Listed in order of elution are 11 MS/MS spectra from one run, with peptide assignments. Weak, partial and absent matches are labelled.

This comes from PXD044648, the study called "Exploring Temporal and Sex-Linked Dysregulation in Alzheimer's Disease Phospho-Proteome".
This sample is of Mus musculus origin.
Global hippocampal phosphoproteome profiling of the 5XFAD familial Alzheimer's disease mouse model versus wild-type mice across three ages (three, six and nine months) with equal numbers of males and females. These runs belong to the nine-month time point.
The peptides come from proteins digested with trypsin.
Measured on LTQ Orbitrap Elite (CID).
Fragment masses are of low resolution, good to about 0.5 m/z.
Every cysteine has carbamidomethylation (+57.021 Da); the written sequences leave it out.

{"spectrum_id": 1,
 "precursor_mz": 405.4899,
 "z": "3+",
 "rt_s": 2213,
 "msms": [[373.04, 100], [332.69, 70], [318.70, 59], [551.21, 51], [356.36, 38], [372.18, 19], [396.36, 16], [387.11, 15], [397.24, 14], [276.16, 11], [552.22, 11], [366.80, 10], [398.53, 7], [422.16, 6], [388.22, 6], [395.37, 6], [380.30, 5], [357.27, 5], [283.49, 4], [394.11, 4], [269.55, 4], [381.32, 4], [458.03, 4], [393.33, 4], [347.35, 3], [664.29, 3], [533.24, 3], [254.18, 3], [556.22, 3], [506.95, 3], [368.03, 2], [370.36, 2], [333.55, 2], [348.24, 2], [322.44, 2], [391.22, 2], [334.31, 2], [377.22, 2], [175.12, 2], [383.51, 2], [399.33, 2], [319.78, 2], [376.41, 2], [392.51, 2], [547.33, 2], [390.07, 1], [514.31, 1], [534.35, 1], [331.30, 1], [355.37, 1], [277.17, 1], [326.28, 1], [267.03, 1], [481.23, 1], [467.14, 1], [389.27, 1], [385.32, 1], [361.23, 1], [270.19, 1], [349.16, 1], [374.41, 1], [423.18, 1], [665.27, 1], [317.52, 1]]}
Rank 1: HYS(ph)PVECDK (80%) / HY(ph)SPVECDK (10%)
These differ only in where the modification sits.
Annotation for the leading candidate: y3 at 422.16 | y4 at 551.21 | y4²⁺ at 276.16 | b5 at 664.29 | b5²⁺ at 332.69 | parent-H3PO4³⁺ at 373.04 | y3 isotope at 423.18 | y4 isotope at 552.22 | b5 isotope at 665.27

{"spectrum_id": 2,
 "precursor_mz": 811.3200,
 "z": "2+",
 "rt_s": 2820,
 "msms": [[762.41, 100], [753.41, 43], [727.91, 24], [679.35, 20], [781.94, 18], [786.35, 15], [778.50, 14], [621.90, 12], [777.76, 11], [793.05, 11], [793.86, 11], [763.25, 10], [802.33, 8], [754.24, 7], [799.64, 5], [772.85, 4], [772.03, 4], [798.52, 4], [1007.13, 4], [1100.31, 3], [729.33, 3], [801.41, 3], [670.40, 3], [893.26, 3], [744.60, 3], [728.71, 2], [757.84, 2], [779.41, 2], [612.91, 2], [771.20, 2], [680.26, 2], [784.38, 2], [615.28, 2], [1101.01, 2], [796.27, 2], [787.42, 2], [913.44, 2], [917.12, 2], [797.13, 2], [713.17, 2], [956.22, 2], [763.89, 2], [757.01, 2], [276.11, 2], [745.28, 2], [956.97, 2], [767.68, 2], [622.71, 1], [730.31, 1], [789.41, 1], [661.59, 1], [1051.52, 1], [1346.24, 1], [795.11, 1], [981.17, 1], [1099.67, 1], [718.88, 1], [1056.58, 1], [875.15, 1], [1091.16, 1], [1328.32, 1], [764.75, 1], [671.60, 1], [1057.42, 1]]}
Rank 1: S(ph)PDCTHDNPLETR (90%) / SPDCT(ph)HDNPLETR (5%)
These differ only in where the modification sits.
Monoisotopic mass: 1620.6240 Da
Annotation for the leading candidate: y6 at 729.33 | y10²⁺ at 621.90 | y11²⁺ at 679.35 | y12²⁺ at 727.91 | b7 at 893.26 | b8 at 1007.13 | y11-H2O²⁺ at 670.40 | parent-H3PO4²⁺ at 762.41 | parent-H2O²⁺ at 802.33 | y6 isotope at 730.31

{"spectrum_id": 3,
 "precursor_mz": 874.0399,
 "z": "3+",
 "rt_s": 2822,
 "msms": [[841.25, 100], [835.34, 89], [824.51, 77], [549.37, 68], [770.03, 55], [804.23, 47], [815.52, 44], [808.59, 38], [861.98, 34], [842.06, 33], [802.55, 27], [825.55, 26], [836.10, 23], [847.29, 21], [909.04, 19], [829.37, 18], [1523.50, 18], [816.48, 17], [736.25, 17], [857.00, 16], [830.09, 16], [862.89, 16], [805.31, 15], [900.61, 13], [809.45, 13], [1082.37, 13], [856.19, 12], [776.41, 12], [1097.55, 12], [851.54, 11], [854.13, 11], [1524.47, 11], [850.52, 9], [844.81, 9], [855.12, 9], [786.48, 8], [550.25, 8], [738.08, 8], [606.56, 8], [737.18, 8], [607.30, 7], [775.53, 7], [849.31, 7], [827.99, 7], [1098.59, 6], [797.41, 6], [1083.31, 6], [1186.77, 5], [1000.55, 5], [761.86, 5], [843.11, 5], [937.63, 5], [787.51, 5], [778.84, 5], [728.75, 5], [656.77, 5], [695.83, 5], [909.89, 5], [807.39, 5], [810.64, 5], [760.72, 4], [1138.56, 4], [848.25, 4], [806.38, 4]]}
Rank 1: QENSSNSS(ph)PAPETNPPVPSDGTEAK (25%) / QENS(ph)SNSSPAPETNPPVPSDGTEAK (25%) / QENSS(ph)NSSPAPETNPPVPSDGTEAK (25%) / QENSSNS(ph)SPAPETNPPVPSDGTEAK (15%)
These differ only in where the modification sits.
Annotation for the leading candidate: y8 at 804.23 | y10 at 1000.55 | y11 at 1097.55 | y11²⁺ at 549.37 | y12²⁺ at 606.56 | y15²⁺ at 770.03 | y17²⁺ at 854.13 | y18²⁺ at 937.63 | b10 at 1082.37 | b14 at 1523.50 | b17²⁺ at 909.04 | y8-H2O at 786.48 | b15-H3PO4²⁺ at 761.86 | b16-H2O²⁺ at 850.52 | parent-H3PO4³⁺ at 841.25 | y8-H2O isotope at 787.51 | b10 isotope at 1083.31 | y11 isotope at 1098.59 | b14 isotope at 1524.47

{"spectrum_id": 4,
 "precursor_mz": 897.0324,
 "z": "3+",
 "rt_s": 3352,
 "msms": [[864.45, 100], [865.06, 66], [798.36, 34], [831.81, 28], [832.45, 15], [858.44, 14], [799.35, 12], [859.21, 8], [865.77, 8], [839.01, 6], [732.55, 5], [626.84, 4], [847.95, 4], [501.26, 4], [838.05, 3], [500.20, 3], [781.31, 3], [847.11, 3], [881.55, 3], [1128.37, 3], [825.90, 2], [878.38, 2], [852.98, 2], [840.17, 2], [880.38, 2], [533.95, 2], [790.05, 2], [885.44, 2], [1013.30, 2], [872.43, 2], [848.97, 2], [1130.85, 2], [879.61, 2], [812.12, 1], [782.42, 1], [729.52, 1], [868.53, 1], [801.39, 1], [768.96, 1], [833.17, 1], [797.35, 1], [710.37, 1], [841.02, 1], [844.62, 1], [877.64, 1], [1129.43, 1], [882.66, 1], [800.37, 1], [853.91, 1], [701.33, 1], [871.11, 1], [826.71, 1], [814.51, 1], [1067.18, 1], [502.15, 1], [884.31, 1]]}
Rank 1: T(ph)GESARSEDDAAS(ph)GEHDIQIEGVR (35%) / TGES(ph)ARSEDDAAS(ph)GEHDIQIEGVR (30%) / TGESARS(ph)EDDAAS(ph)GEHDIQIEGVR (20%)
These differ only in where the modification sits.
Annotation for the leading candidate: y9²⁺ at 533.95 | y14²⁺ at 781.31 | b10 at 1128.37 | y14-H3PO4²⁺ at 732.55 | b8-H2O at 880.38 | b16-H3PO4²⁺ at 831.81 | parent-H3PO4³⁺ at 864.45 | b10 isotope at 1129.43

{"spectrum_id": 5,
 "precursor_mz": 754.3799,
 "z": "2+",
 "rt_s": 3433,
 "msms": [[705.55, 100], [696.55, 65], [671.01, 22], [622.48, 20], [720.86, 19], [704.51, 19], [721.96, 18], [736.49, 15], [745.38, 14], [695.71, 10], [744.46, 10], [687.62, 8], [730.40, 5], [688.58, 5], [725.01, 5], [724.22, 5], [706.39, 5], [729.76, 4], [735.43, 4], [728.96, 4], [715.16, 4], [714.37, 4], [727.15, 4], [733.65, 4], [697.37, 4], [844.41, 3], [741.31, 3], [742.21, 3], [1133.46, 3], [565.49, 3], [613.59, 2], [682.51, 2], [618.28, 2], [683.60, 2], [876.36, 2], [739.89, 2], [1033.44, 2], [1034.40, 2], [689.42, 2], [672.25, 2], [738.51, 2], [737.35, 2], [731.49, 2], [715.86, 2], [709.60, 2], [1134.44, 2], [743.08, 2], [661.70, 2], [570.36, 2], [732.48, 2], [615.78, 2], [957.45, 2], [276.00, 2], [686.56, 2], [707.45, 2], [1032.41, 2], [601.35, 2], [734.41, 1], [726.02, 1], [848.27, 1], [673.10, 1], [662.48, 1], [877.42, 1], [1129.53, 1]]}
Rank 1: S(ph)PNTAILIKDEAR (99%)
Monoisotopic mass: 1506.7443 Da | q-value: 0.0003
Annotation: y5 at 618.28 | y7 at 844.41 | y10²⁺ at 565.49 | y11²⁺ at 622.48 | y12²⁺ at 671.01 | b10 at 1133.46 | y6-NH3 at 714.37 | parent-H3PO4²⁺ at 705.55 | parent-H2O²⁺ at 745.38 | b10 isotope at 1134.44

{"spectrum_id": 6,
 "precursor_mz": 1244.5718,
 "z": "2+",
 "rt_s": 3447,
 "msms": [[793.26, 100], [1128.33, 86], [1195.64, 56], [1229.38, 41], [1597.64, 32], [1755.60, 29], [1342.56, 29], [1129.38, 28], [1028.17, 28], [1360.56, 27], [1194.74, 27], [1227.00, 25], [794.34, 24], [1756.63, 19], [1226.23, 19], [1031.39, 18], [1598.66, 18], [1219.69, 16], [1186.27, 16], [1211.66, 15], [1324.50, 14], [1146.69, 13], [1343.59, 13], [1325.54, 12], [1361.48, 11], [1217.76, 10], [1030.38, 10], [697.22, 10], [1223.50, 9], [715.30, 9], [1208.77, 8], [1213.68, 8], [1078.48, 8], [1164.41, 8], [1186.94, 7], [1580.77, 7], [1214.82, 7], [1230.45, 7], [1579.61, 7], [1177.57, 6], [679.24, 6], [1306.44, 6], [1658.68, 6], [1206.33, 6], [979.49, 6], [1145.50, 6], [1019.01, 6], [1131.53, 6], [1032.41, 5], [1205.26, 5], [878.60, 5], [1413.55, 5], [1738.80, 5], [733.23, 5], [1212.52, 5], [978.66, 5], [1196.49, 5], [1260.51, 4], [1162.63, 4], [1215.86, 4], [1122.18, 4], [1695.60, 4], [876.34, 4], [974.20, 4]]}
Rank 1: SGTSTPTTPGSTAITPGT(ph)PPSYSSR (98%)
Monoisotopic mass: 2487.1166 Da
Annotation: y7 at 793.26 | y9 at 1031.39 | y10 at 1128.33 | y11 at 1229.38 | y13 at 1413.55 | y16 at 1658.68 | y17 at 1755.60 | y20²⁺ at 1028.17 | y21²⁺ at 1078.48 | y22²⁺ at 1122.18 | b8 at 733.23 | b15 at 1360.56 | b18 at 1695.60 | y6-NH3 at 679.24 | y8-H3PO4 at 876.34 | y10-H3PO4 at 1030.38 | y11-H3PO4 at 1131.53 | y12-H2O at 1324.50 | y17-NH3 at 1738.80 | b8-H2O at 715.30 | b18-H3PO4 at 1597.64 | y12 or b15-H2O at 1342.56 | parent-H3PO4²⁺ at 1195.64 | y7 isotope at 794.34 | y9 isotope at 1032.41 | y10 isotope at 1129.38 | y11 isotope at 1230.45 | y12-H2O isotope at 1325.54 | b15 isotope at 1361.48 | b18-H3PO4 isotope at 1598.66 | y17 isotope at 1756.63

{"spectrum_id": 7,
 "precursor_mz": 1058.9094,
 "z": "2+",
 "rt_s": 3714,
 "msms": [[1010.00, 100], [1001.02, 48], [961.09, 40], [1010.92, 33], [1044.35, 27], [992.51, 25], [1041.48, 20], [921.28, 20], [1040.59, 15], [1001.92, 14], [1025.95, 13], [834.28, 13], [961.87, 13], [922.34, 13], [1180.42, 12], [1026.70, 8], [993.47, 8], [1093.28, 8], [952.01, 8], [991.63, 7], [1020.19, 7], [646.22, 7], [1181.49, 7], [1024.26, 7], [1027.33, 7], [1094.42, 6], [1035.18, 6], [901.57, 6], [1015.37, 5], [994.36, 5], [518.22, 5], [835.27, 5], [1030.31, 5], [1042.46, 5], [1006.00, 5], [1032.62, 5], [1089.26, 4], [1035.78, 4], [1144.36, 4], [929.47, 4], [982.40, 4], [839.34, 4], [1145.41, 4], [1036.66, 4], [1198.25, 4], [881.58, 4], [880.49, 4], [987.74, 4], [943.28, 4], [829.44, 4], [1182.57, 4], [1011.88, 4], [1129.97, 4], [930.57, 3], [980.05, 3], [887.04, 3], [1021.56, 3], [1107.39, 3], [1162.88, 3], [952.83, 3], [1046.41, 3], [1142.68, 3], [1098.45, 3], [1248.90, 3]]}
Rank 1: SATLS(ph)S(ph)TESTASGMQDEVR (30%) / SATLS(ph)ST(ph)ESTASGMQDEVR (25%) / SATLSS(ph)T(ph)ESTASGMQDEVR (25%) / something else (20%)
These differ only in where the modification sits.
Annotation for the leading candidate: y4 at 518.22 | y5 at 646.22 | y7 at 834.28 | y8 at 921.28 | y9 at 992.51 | y10 at 1093.28 | y11 at 1180.42 | b9 at 1024.26 | b8-H3PO4 at 839.34 | b10-H3PO4 at 1027.33 | b11-H3PO4 at 1098.45 | parent-H3PO4²⁺ at 1010.00 | y7 isotope at 835.27 | y8 isotope at 922.34 | y9 isotope at 993.47 | y10 isotope at 1094.42 | y11 isotope at 1181.49

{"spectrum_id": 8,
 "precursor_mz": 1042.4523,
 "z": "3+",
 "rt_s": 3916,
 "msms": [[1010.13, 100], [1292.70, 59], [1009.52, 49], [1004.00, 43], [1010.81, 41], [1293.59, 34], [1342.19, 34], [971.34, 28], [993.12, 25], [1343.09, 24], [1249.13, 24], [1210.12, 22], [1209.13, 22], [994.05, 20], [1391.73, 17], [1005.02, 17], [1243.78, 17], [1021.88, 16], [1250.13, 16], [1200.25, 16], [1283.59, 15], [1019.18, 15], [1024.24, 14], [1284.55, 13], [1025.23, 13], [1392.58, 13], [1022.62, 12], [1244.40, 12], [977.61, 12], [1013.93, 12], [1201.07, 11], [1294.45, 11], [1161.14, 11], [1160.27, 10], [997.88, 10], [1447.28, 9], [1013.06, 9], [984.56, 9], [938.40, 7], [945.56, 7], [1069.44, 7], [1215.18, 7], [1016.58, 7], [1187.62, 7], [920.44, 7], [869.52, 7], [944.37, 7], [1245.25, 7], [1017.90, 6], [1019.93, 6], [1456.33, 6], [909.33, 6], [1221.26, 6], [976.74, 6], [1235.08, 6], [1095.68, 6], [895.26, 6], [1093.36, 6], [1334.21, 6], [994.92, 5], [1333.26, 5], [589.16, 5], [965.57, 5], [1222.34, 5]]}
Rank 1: TLEVVS(ph)PSQSVTGSAGHTPYYQS(ph)PTDEK (35%) / TLEVVSPS(ph)QSVTGSAGHTPYYQS(ph)PTDEK (20%) / TLEVVSPSQS(ph)VTGSAGHTPYYQS(ph)PTDEK (5%) / TLEVVS(ph)PSQSVTGSAGHT(ph)PYYQSPTDEK (5%) / something else (35%)
These differ only in where the modification sits.
Annotation for the leading candidate: y5 at 589.16 | y18²⁺ at 1009.52 | y22²⁺ at 1209.13 | y23²⁺ at 1292.70 | y24²⁺ at 1342.19 | y25²⁺ at 1391.73 | y26²⁺ at 1456.33 | y26³⁺ at 971.34 | y19-H3PO4²⁺ at 1004.00 | y22-H2O²⁺ at 1200.25 | y23-H3PO4²⁺ at 1243.78 | y23-H2O²⁺ at 1283.59 | y26-H2O²⁺ at 1447.28 | y22-H3PO4²⁺ or y21²⁺ at 1160.27 | parent-H3PO4³⁺ at 1010.13

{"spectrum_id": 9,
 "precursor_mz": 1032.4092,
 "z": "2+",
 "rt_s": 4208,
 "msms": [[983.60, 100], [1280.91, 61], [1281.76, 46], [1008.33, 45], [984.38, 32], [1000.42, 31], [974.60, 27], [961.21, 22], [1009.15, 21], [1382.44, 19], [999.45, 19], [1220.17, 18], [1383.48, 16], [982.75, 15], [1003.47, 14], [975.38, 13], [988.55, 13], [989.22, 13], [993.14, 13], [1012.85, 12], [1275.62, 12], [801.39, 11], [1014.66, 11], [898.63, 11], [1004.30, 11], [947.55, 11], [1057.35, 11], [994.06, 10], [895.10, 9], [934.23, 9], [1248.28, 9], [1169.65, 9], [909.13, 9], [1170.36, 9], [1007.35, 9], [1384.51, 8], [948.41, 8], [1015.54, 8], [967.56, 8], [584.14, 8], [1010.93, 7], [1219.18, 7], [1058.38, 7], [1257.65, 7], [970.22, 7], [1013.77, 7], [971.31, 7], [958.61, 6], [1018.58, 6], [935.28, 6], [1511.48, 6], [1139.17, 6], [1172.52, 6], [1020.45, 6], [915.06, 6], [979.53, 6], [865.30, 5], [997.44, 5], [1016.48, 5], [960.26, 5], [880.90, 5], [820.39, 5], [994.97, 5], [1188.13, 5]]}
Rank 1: GISQS(ph)EPDLSCMTANMDK (50%) / GIS(ph)QSEPDLSCMTANMDK (40%)
These differ only in where the modification sits.
Annotation for the leading candidate: y8 at 970.22 | y9 at 1057.35 | y10 at 1170.36 | y12 at 1382.44 | y13 at 1511.48 | y16²⁺ at 947.55 | b9 at 1007.35 | y16-H3PO4²⁺ at 898.63 | b6-H3PO4 at 584.14 | parent-H3PO4²⁺ at 983.60 | y9 isotope at 1058.38 | y12 isotope at 1383.48

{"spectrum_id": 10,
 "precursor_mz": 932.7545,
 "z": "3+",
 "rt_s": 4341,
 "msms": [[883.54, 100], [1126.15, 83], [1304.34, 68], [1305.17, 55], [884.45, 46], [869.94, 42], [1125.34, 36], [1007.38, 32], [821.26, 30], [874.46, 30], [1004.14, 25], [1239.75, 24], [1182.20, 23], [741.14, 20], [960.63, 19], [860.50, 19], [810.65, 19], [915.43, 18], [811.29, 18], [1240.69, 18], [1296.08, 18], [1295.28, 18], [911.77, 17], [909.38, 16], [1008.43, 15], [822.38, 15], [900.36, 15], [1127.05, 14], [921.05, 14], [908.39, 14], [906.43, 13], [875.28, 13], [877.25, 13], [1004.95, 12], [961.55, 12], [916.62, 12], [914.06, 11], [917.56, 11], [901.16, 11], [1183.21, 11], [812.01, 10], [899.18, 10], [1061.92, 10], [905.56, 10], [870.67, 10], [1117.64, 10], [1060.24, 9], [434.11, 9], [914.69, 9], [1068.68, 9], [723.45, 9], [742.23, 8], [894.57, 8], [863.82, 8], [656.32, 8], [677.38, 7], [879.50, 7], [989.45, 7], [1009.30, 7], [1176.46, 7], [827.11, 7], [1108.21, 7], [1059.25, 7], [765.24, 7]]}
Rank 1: (ac)-M(ox)EDIDQSSLVSSSADS(ph)PPRPPPAFK (70%) / (ac)-M(ox)EDIDQSSLVSSS(ph)ADSPPRPPPAFK (15%) / (ac)-M(ox)EDIDQSSLVS(ph)SSADSPPRPPPAFK (10%) / (ac)-M(ox)EDIDQSSLVSS(ph)SADSPPRPPPAFK (5%)
These differ only in where the modification sits.
Annotation for the leading candidate: y6 at 656.32 | y8 at 909.38 | y16²⁺ at 860.50 | y18²⁺ at 960.63 | y19²⁺ at 1004.14 | y21²⁺ at 1125.34 | y22²⁺ at 1182.20 | y23²⁺ at 1239.75 | y23³⁺ at 827.11 | y24²⁺ at 1304.34 | y24³⁺ at 869.94 | b3 at 434.11 | b7 at 877.25 | b10 at 1176.46 | y9-NH3 at 989.45 | y18-H3PO4²⁺ at 911.77 | y15²⁺ or y16-H3PO4²⁺ at 811.29 | parent-H3PO4³⁺ at 900.36

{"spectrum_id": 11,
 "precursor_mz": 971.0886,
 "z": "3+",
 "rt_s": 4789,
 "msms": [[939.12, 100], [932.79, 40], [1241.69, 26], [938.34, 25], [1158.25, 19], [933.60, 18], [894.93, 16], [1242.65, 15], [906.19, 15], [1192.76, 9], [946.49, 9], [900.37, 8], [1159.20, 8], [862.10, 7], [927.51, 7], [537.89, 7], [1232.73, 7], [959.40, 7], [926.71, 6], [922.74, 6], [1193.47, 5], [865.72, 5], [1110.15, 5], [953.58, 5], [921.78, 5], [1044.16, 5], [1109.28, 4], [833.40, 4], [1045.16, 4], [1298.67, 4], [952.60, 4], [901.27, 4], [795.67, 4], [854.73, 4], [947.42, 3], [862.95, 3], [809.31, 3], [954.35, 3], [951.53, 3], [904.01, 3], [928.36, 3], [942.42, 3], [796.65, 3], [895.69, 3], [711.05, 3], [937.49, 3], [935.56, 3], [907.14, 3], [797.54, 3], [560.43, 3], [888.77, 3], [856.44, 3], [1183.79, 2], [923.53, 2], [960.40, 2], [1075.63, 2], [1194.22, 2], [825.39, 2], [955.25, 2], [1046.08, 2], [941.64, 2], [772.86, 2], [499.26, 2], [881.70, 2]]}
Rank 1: DNSIS(ph)PES(ph)DVDTASTISLVTGETERK (30%) / DNSIS(ph)PESDVDTASTISLVTGET(ph)ERK (10%) / DNSIS(ph)PESDVDTAS(ph)TISLVTGETERK (10%) / DNSIS(ph)PESDVDTASTISLVT(ph)GETERK (10%) / something else (40%)
These differ only in where the modification sits.
Annotation for the leading candidate: y11 at 1232.73 | y17²⁺ at 904.01 | y21²⁺ at 1158.25 | y22²⁺ at 1241.69 | y25³⁺ at 932.79 | y22-H3PO4²⁺ at 1192.76 | b5-H3PO4 at 499.26 | y24³⁺ or y17-H2O²⁺ at 894.93 | parent-H3PO4³⁺ at 938.34